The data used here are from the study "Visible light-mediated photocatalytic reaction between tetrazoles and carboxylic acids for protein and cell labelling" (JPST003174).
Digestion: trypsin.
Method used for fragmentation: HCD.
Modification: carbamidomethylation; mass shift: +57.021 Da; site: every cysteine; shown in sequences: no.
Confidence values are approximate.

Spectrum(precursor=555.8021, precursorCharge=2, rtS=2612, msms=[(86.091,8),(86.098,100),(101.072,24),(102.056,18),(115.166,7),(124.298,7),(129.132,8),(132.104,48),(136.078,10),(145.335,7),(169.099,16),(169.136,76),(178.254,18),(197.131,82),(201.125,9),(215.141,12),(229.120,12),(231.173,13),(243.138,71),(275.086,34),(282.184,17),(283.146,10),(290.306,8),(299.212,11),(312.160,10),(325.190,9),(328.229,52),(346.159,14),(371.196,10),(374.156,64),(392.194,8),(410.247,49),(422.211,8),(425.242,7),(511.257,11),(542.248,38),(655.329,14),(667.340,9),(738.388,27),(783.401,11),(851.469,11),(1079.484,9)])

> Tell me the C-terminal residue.
L/I (leucine or isoleucine).

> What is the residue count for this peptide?
11 residues in total.

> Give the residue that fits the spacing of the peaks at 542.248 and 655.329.
Delta = 113.081; match: leucine or isoleucine (L/I) (residue mass 113.084).

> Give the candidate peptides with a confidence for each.
  GCGVPAIQPVL - 0.99

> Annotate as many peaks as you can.
86.098 -> immonium L/I, 101.072 -> immonium Q, 132.104 -> y1, 231.173 -> y2, 275.086 -> b3, 282.184 -> internal PAI, 325.190 -> internal QPV, 328.229 -> y3, 346.159 -> a4, 374.156 -> b4, 410.247 -> internal PAIQ, 542.248 -> b6, 655.329 -> b7, 783.401 -> b8

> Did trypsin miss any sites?
Zero.

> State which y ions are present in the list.
y1, y2 and y3.

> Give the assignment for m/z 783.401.
The peak at m/z 783.401 is assigned to b8, which represents the first 8 residues (GCGVPAIQ), charge 1+.

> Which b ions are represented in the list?
b3, b4, b6, b7 and b8.